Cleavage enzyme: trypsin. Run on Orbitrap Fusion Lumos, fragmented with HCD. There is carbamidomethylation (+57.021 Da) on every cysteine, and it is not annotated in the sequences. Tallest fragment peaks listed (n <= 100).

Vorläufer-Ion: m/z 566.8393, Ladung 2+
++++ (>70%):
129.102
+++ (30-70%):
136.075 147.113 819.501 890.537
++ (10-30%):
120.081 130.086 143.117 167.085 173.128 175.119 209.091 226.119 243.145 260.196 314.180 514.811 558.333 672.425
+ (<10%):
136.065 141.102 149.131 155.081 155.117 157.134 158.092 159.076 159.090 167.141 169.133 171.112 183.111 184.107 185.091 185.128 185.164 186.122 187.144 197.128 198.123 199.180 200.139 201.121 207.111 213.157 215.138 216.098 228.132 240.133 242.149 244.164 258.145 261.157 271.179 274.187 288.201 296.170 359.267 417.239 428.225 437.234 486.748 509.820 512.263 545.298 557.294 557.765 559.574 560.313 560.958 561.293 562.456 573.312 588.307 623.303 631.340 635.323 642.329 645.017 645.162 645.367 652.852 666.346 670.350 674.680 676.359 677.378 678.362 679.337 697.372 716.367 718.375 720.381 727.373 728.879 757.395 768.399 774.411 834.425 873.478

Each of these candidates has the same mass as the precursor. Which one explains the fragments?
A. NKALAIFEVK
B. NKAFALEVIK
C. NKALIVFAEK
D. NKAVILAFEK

(B)

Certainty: near certain, 99%
Fragment matches:
ion	m/z
imm F	120.081
y1-H2O	129.102
y1-NH3	130.086
y1	147.113
b2-NH3	226.119
b2	243.145
y2	260.196
b3-H2O	296.170
b3	314.180
y3	359.267
y9++	509.820
precursor-NH3++	558.333
b6	645.367
y6	672.425
b7-NH3	757.395
b7	774.411
y7	819.501
b8	873.478
y8	890.537